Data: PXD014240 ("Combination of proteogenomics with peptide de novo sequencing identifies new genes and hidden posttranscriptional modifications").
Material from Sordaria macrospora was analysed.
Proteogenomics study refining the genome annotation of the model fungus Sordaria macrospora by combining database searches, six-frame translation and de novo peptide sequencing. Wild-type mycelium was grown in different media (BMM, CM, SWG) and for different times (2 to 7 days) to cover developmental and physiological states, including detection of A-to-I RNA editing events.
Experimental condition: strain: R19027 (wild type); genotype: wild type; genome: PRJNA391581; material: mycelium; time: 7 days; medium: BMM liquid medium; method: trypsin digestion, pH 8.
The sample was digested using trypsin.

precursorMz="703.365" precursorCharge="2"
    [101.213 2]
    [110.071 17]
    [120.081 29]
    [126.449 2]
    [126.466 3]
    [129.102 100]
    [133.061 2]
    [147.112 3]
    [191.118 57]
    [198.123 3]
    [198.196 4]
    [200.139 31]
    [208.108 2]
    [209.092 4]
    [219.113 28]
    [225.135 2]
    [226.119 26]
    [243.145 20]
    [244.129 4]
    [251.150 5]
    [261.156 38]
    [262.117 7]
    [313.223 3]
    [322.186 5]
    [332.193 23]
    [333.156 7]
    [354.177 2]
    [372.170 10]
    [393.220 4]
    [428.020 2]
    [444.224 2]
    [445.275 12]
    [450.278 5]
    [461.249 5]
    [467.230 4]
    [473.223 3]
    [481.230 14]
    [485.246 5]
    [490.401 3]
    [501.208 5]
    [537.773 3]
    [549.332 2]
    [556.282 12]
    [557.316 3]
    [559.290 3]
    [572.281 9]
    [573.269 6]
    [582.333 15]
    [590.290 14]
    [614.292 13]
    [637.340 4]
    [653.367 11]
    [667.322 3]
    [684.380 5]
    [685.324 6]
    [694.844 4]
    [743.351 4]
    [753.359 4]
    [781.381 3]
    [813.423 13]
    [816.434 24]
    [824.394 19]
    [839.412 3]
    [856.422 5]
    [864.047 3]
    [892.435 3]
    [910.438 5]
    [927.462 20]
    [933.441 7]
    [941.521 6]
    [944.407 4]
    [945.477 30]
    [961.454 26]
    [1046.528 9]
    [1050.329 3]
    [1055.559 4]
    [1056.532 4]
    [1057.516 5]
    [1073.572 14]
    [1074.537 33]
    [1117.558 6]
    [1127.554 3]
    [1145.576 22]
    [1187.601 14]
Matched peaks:
| m/z | ion |
|---|---|
| 133.061 | y1 +N |
| 261.156 | y2 +K |
| 332.193 | y3 +A |
| 445.275 | y4 +L |
| 582.333 | y5 +H |
| 653.367 | y6 +A |
| 816.434 | y7 +Y |
| 945.477 | y8 +E |
| 1073.572 | y9 +K |
| 1187.601 | y10 +N |
| 219.113 | b2 +AF |
| 333.156 | b3 +N |
| 461.249 | b4 +K |
| 590.290 | b5 +E |
| 753.359 | b6 +Y |
| 824.394 | b7 +A |
| 961.454 | b8 +H |
| 481.230 | b8++ |
| 1074.537 | b9 +L |
| 537.773 | b9++ |
| 1145.576 | b10 +A |
| 637.340 | b11++ +K |
| 243.145 | y2-H2O |
| 244.129 | y2-NH3 |
| 927.462 | y8-H2O |
| 1055.559 | y9-H2O |
| 444.224 | b4-NH3 |
| 572.281 | b5-H2O |
| 573.269 | b5-NH3 |
| 1056.532 | b9-H2O |
| 1057.516 | b9-NH3 |
| 1127.554 | b10-H2O |
| 191.118 | a2 |
| 694.844 | p-NH3++ |
| 200.139 | AK internal |
| 251.150 | HL internal |
| 262.117 | FN internal |
| 313.223 | LAK internal |
| 322.186 | AHL internal |
| 501.208 | EYAH internal |
| 110.071 | imm H |
| 120.081 | imm F |
Best hit: AFNKEYAHLAKN
Assignment confidence: high
Formula: C64H96N18O18
Calculated monoisotopic mass: 1404.7150 Da
Share of listed intensity explained: 66%
Taxon: Sordaria macrospora
Neutral mass: 1404.715 Da
Order not fixed by the main ion series: A1-F2